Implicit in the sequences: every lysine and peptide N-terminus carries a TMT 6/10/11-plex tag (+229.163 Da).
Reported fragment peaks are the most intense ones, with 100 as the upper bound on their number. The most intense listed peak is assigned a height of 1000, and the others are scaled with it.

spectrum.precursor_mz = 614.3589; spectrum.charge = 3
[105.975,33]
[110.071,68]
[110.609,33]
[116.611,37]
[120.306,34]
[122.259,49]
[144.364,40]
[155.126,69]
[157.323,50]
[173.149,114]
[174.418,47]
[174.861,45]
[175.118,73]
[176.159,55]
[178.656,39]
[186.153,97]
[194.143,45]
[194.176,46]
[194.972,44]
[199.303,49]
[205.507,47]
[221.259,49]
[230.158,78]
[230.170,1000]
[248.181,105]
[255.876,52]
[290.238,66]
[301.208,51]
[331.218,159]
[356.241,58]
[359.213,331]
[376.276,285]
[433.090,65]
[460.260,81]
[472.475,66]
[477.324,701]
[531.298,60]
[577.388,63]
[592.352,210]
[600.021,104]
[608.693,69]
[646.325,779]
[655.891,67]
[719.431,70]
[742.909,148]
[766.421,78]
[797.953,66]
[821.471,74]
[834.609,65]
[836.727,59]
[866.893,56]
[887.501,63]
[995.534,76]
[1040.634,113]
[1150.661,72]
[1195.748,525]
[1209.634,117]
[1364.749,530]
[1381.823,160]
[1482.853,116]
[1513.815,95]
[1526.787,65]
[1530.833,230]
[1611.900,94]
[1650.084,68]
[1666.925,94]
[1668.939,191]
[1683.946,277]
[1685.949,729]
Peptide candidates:
#1 ETADFKVDTK (0.99)
PTMs: only the fixed ones; Formula: C74[13C]12H140N15[15N]3O25; Calculated monoisotopic mass: 1840.0551 Da; Share of listed intensity explained: 53%; Backbone bonds with an ion: 8 of 9; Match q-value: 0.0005; Organism: Canis lupus; Neutral mass: 1840.055 Da
Interpreted peaks:
| m/z | ion |
|---|---|
| 230.158 | y(2)-18^2 |
| 230.170 | intact tag |
| 331.218 | a(1) |
| 359.213 | b(1) |
| 376.276 | y(1) |
| 460.260 | b(2) |
| 477.324 | y(2) |
| 531.298 | b(3) |
| 592.352 | y(3) |
| 646.325 | b(4) |
| 655.891 | y(7)^2 |
| 719.431 | int DFKV |
| 1150.661 | b(6) |
| 1195.748 | y(6) |
| 1364.749 | b(8) |
| 1381.823 | y(8) |
| 1482.853 | y(9) |

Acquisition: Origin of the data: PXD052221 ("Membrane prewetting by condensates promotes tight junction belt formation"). The sample is from Canis lupus familiaris. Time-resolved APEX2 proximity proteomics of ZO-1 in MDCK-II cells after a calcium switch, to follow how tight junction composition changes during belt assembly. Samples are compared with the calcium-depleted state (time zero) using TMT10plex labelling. Sample conditions: strain: MDCK-II. Proteins were digested with trypsin. Analysis was carried out on Orbitrap Fusion Lumos.